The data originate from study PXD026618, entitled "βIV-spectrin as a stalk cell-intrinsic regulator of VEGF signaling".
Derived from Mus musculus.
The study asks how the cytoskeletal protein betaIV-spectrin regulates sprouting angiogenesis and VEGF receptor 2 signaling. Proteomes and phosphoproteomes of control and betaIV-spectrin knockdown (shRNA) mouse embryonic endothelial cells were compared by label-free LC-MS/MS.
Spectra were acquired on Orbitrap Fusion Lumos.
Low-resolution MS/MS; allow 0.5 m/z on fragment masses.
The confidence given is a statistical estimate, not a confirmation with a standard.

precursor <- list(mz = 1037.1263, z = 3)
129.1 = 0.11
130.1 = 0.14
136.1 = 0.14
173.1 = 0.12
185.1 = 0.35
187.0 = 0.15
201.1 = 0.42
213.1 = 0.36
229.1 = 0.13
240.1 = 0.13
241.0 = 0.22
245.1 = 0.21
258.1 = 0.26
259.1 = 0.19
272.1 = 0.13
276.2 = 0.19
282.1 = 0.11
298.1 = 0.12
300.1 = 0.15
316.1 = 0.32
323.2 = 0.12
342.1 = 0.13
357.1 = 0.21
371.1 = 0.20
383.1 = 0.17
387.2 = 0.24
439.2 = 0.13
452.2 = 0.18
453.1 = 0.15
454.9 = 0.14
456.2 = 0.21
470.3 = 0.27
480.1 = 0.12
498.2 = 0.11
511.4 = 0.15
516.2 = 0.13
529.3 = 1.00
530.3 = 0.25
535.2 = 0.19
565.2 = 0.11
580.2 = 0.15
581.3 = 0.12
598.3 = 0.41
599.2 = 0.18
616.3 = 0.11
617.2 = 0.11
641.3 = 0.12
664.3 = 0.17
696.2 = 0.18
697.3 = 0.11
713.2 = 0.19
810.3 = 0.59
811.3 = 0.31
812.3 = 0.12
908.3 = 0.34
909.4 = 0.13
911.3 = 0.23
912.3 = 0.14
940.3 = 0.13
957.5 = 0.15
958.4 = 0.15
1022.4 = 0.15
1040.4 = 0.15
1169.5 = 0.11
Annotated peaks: no ion series assigned
What it could be: no confident match
Measured neutral mass: 3108.357 Da